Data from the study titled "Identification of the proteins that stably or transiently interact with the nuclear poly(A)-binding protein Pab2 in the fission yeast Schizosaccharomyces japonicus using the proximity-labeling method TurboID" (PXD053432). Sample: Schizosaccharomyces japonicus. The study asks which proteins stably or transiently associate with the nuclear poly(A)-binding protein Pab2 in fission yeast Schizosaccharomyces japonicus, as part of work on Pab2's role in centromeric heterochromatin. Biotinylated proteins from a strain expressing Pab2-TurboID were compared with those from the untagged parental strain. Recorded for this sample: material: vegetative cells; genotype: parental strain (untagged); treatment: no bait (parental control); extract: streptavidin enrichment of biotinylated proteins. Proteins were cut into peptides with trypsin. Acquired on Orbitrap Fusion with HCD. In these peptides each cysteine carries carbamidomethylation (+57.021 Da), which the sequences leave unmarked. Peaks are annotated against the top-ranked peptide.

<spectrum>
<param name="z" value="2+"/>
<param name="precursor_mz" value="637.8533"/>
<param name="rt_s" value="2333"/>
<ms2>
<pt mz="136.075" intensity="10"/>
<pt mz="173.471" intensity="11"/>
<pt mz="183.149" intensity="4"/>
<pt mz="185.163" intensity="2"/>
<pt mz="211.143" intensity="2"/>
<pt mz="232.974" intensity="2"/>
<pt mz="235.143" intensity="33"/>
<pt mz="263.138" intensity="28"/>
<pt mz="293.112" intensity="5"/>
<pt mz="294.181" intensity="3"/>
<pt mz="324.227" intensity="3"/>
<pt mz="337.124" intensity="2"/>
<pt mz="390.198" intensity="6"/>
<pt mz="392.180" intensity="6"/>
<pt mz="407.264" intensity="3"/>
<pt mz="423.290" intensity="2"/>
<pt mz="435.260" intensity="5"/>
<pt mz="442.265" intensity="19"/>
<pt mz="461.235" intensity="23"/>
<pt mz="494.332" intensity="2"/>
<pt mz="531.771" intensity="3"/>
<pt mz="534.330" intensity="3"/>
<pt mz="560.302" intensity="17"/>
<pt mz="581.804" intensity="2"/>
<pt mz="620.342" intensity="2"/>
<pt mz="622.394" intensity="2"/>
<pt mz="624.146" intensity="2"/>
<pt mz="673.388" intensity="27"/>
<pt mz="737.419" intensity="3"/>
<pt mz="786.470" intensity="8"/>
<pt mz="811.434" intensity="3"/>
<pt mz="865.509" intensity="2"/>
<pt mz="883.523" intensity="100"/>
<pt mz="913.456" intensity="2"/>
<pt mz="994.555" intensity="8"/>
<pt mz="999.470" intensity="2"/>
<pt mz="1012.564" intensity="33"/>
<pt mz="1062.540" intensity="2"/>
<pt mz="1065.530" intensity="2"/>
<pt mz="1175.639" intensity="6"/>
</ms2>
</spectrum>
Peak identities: 883.52 = y9 | 1012.56 = y10 | 235.14 = a2 | 263.14 = b2 | 673.39 = y7 | 461.24 = y5 | 442.27 = y9++ | 560.30 = y6 | 136.08 = immonium Y | 994.56 = y10-H2O | 786.47 = y8 | 392.18 = b3 | 390.20 = y4 | 293.11 = int YE | 183.15 = int PI-CO | 324.23 = int PIL | 211.14 = int PI | 494.33 = int PILVA | 865.51 = y9-H2O
Candidates:
- VYEPILVAGADK (confidence 99%)
Modified residues: none | Matched intensity: 84% | Observed mass: 1273.692 Da | Order not fixed by the main ion series: V1-Y2, G9-K12